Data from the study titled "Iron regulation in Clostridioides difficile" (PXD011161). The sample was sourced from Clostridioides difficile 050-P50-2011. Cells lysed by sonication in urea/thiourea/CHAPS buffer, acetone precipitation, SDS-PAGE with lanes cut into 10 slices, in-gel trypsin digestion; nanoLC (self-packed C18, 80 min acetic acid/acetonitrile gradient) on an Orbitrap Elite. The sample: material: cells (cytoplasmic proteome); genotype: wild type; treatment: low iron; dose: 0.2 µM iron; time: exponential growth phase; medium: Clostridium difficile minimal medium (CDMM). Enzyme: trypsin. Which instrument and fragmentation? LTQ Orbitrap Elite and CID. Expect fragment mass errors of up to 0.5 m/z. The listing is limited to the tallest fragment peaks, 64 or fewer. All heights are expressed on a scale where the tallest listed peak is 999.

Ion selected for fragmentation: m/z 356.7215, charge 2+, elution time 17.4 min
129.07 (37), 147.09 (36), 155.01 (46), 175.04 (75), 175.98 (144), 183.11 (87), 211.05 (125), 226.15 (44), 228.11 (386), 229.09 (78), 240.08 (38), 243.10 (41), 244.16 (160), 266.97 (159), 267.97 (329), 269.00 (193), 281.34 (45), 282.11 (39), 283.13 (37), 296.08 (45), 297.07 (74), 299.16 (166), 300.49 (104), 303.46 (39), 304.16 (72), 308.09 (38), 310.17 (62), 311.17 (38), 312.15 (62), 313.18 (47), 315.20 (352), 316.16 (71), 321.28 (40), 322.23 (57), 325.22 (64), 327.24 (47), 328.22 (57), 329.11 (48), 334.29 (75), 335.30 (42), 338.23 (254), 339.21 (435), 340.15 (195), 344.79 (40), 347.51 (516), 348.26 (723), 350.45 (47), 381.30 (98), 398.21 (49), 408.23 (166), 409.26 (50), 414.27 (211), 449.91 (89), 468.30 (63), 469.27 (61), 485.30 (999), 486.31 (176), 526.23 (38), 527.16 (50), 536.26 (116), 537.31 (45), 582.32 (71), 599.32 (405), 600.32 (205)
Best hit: INAVAPK
Match probability: 99%
Precursor error: +0.7 ppm; Intensity explained: 47%; Bond coverage: 6 of 6; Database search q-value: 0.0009; Order not fixed by the main ion series: none
Peak assignments: 485.30 y5, 347.51 parent-H2O^2, 599.32 y6, 228.11 b2, 315.20 y3, 414.27 y4, 600.32 y6 M+1, 486.31 y5 M+1, 299.16 b3, 244.16 y2, 211.05 b2-NH3, 381.30 b4-NH3, 582.32 y6-NH3, 468.30 y5-NH3, 398.21 b4, 226.15 y2-H2O, 129.07 y1-H2O, 147.09 y1